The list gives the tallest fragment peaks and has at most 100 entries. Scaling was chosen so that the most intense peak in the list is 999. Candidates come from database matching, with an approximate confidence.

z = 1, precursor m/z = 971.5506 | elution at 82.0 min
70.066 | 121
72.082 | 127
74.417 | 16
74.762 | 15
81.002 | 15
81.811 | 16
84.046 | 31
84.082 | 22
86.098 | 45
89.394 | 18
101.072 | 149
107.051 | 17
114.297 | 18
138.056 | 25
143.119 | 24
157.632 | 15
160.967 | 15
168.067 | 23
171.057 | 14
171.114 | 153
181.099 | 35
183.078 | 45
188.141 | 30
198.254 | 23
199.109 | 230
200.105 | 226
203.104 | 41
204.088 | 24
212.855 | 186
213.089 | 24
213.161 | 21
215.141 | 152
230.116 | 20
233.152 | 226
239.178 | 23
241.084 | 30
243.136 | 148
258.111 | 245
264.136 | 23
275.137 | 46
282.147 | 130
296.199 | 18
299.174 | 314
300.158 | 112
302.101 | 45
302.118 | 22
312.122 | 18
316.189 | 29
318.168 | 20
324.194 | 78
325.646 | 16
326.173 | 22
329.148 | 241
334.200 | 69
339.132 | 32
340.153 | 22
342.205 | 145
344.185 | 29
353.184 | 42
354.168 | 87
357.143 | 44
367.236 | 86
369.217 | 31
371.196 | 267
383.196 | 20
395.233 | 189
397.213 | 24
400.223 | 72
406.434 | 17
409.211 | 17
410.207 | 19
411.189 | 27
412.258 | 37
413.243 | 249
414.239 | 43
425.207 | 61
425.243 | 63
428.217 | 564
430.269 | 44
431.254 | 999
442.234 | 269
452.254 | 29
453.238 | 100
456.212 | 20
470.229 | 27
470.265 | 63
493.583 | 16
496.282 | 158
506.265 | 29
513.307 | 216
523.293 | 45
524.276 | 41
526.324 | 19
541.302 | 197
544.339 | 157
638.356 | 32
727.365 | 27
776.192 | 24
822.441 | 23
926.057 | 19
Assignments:
233.152 → y2 +TL
334.200 → y3 +T
431.254 → y4 +P
544.339 → y5 +L
171.114 → b2 +VA
299.174 → b3 +Q
428.217 → b4 +E
541.302 → b5 +L
638.356 → b6 +P
215.141 → y2-H2O
316.189 → y3-H2O
413.243 → y4-H2O
526.324 → y5-H2O
410.207 → b4-H2O
411.189 → b4-NH3
523.293 → b5-H2O
524.276 → b5-NH3
822.441 → b8-H2O
143.119 → a2
400.223 → a4
513.307 → a5
181.099 → internal PT-H2O
199.109 → internal PT
200.105 → internal AQ
203.104 → internal TT
230.116 → internal QE-CO
243.136 → internal EL
258.111 → internal QE
282.147 → internal PTT-H2O
300.158 → internal PTT
329.148 → internal AQE
353.184 → internal QEL-H2O
371.196 → internal QEL
442.234 → internal AQEL
70.066 → imm. P
72.082 → imm. V
84.046 → imm. E-H2O
86.098 → imm. L/I
101.072 → imm. Q
414.239 → y4-H2O iso1
Proposed peptide: VAQELPTTL - 0.99
Modified residues: none
Chemical formula: C43H74N10O15
Monoisotopic mass: 970.5335 Da
Explained intensity: 72%
Bonds covered: 6 of 8
Protein: Protein SON (SON, P18583)
Position in protein: 687-695
Observed mass: 970.543 Da

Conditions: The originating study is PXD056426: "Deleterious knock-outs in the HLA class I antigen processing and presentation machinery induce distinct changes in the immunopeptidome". The sample was prepared from Homo sapiens. The workflow contained no protease digestion step. Precursors were fragmented using HCD; instrument: Q Exactive HF.